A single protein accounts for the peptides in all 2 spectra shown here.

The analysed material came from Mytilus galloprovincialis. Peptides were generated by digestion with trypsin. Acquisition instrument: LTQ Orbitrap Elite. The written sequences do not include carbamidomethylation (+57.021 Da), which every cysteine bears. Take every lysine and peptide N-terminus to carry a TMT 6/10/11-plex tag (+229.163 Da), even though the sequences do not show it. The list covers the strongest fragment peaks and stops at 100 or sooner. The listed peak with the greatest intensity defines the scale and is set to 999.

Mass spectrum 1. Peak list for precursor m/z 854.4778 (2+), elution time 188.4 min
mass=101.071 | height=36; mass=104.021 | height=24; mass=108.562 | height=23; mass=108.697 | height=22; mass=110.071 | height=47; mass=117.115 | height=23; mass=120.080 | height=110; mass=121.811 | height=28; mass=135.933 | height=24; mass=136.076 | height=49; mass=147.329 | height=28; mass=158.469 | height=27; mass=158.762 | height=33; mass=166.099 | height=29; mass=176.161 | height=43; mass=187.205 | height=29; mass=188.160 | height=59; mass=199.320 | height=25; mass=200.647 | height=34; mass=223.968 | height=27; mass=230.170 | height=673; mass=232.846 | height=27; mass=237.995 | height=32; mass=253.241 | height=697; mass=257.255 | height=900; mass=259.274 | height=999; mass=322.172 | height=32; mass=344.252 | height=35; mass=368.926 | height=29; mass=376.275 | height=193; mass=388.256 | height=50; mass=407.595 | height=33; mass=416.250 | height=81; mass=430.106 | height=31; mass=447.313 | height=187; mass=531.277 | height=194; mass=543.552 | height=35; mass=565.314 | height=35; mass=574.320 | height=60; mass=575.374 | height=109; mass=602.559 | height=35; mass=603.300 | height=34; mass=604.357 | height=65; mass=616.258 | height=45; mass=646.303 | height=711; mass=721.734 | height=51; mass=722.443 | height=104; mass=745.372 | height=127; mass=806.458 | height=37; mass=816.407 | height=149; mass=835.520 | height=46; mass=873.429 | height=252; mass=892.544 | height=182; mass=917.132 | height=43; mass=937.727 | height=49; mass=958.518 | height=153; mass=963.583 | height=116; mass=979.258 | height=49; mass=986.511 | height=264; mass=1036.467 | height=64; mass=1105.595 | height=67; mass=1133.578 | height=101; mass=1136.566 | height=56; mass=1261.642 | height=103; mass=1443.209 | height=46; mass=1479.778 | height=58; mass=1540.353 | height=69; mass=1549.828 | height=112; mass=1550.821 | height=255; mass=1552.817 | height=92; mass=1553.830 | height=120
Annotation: y1+ +K at 376.275, y2+ +A at 447.313, y3+ +Q at 575.374, y4+ +F at 722.443, y5+ +L at 835.520, y6+ +G at 892.544, y7+ +A at 963.583, b1+ +W at 416.250, b2+ +D at 531.277, b3+ +D at 646.303, b4+ +V at 745.372, b5+ +A at 816.407, b6+ +G at 873.429, b7+ +L at 986.511, b8+ +F at 1133.578, b9+ +Q at 1261.642, a1+ at 388.256, a7+ at 958.518, a8+ at 1105.595, Q immonium at 101.071, F immonium at 120.080, cleaved tag at 230.170
Best candidate: WDDVAGLFQAK
Confidence: very high

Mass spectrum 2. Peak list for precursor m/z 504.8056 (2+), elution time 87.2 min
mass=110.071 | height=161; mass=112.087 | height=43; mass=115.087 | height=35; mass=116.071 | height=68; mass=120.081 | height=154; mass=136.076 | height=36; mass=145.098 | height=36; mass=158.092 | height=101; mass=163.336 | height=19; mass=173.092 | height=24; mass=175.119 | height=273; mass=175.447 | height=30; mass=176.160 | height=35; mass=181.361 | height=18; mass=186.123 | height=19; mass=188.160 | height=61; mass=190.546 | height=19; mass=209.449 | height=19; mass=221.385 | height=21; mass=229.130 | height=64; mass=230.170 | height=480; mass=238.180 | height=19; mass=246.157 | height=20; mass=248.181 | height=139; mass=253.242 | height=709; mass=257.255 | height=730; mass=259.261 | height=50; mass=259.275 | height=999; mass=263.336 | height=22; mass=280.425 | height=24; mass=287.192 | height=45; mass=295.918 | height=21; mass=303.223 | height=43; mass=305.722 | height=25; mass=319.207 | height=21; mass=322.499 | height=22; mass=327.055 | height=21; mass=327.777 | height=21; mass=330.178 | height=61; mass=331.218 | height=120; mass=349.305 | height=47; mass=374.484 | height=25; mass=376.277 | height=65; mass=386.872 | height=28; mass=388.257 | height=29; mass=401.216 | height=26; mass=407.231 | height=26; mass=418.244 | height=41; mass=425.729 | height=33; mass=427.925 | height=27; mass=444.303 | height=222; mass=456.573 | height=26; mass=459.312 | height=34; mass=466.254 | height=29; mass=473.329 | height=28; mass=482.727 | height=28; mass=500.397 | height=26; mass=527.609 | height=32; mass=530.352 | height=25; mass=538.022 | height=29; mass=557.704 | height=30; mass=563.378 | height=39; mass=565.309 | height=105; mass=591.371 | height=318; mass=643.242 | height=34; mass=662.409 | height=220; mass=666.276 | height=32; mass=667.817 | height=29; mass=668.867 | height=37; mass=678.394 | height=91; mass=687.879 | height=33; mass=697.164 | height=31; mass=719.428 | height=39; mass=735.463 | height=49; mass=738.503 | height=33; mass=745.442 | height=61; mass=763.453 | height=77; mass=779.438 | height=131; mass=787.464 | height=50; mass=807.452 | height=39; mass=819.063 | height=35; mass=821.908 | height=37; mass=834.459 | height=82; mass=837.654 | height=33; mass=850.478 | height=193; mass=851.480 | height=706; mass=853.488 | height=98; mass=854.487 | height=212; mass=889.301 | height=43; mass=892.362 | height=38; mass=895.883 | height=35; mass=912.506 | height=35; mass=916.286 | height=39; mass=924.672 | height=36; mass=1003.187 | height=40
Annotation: y1+ +R at 175.119, y2+ +A at 246.157, y4+ +AT at 418.244, y5+ +F at 565.309, y6+ +L at 678.394, b1+ +T at 331.218, b2+ +L at 444.303, b3+ +F at 591.371, b4+ +A at 662.409, b5+ +T at 763.453, y1-NH3+ at 158.092, y2-NH3+ at 229.130, y3-NH3+ at 330.178, y4-NH3+ at 401.216, b5-H2O+ at 745.442, a1+ at 303.223, a3+ at 563.378, a5+ at 735.463, R-NH3 immonium at 112.087, F immonium at 120.081, cleaved tag at 230.170
Best candidate: TLFATAR
Confidence: very high

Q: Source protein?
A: vesicle-fusing ATPase (MGAL_10B041428, A0A8B6GF72).

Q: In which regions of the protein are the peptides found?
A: WDDVAGLFQAK (149-159), TLFATAR (234-240).

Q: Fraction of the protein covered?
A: 18 of 460 residues, which is 4%.